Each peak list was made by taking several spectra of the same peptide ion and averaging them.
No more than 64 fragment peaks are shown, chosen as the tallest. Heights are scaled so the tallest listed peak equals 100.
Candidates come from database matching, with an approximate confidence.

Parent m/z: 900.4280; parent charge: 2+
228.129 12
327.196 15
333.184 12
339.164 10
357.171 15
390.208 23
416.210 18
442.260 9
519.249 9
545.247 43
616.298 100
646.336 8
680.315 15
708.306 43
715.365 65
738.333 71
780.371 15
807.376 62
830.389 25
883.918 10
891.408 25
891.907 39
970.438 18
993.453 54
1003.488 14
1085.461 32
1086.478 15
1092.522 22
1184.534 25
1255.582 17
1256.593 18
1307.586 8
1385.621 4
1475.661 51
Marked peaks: 616.30 = y5, 715.37 = y6, 807.38 = b7, 993.45 = y8, 545.25 = b5, 708.31 = b6, 891.91 = p-NH3++, 1085.46 = b9, 891.41 = p-H2O++, 1184.53 = b10, 830.39 = y7, 390.21 = y3, 1092.52 = y9, 970.44 = b8, 416.21 = b4, 1256.59 = y10 13C, 1255.58 = y10, 680.32 = a6, 1086.48 = b9 13C, 333.18 = y2, 519.25 = y4
Suggested sequence: KDTAEYVYDVPEGWK - very high, 99%
Elemental formula: C83H118N18O27 | Theoretical neutral mass: 1798.8414 Da | Bonds covered: 10 of 14

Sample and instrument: The sample derives from Zea mays. Acquired with CID fragmentation.